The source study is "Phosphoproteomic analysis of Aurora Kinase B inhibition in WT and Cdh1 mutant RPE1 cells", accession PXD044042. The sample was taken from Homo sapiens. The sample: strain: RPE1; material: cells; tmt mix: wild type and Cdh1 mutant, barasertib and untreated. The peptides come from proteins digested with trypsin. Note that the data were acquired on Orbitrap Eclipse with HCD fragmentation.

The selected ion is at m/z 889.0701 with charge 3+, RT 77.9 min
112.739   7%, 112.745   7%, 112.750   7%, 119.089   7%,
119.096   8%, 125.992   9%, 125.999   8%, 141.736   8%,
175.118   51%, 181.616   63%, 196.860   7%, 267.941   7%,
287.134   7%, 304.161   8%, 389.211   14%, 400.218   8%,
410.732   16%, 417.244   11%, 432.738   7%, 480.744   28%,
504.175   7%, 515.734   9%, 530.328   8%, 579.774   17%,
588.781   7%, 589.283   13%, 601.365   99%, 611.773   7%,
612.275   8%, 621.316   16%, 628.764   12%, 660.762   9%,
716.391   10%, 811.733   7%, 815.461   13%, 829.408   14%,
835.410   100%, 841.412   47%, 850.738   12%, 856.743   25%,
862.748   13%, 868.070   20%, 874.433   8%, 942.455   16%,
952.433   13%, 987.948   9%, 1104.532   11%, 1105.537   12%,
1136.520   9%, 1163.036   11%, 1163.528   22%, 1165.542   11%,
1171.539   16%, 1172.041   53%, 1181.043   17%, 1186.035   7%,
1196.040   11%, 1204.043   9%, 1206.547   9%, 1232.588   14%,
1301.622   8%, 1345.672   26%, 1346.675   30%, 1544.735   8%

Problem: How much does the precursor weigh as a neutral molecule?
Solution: 2664.188 Da, the result of (m/z minus 1.00728) times 3.

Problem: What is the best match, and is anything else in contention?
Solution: [TMTpro]-SNDRNS[Phospho]M[Oxidation]DIQC[Carbamidomethyl]EVDALLER (confidence 0.99)

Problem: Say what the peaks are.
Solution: [(175.118, "y1"), (287.134, "y2-NH3"), (304.161, "y2"), (389.211, "b4^2"), (400.218, "y3-NH3"), (417.244, "y3"), (480.744, "b6-H3PO4^2"), (504.175, "int C[Carbamidomethyl]EVD"), (530.328, "y4"), (601.365, "y5"), (611.773, "b8-H3PO4^2"), (612.275, "b8-H3PO4^2 13C"), (621.316, "b3"), (660.762, "b8^2"), (716.391, "y6"), (815.461, "y7"), (874.433, "b5-NH3"), (1104.532, "y9"), (1105.537, "y9 13C"), (1232.588, "y10"), (1345.672, "y11"), (1346.675, "y11 13C")]

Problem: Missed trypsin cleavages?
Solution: Count: 1. Location: after R4.

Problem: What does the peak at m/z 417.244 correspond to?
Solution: Assignment for m/z 417.244: y3, i.e. the last 3 residues (LER), charge 1+.

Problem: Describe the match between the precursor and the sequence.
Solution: A theoretical m/z of 889.0688 puts the error at +1.5 ppm.